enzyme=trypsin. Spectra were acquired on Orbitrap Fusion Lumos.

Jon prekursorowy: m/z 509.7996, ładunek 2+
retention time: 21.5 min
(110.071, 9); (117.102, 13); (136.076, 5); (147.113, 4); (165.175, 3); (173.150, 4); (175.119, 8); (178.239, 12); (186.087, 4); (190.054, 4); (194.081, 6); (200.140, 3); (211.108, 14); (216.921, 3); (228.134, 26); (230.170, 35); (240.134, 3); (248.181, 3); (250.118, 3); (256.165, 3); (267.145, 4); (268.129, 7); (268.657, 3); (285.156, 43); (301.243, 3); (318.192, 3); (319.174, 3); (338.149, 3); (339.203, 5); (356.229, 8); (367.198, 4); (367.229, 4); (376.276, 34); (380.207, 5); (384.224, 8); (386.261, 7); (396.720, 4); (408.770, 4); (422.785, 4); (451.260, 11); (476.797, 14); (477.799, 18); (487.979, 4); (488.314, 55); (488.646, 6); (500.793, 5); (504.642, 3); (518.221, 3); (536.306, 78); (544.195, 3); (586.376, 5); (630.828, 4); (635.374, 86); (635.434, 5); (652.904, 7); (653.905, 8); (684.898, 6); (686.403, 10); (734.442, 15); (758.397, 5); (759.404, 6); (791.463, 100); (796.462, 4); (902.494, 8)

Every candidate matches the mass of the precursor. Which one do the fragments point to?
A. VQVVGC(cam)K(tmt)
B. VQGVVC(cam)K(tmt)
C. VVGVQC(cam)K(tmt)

VQGVVC(cam)K(tmt), choice B.

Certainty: 99%
Fragment ions: 791.463 [y5] | 635.374 [y3] | 536.306 [y2] | 285.156 [b3] | 230.170 [intact tag] | 376.276 [y1] | 228.134 [b2] | 734.442 [y4] | 211.108 [b2-NH3] | 356.229 [a4] | 902.494 [y6-NH3] | 384.224 [b4] | 268.129 [b3-NH3] | 500.793 [parent-H2O(2+)] | 367.198 [b4-NH3] | 267.145 [b3-H2O] | 186.087 [QG internal] | 256.165 [GVV internal] | 200.140 [a2]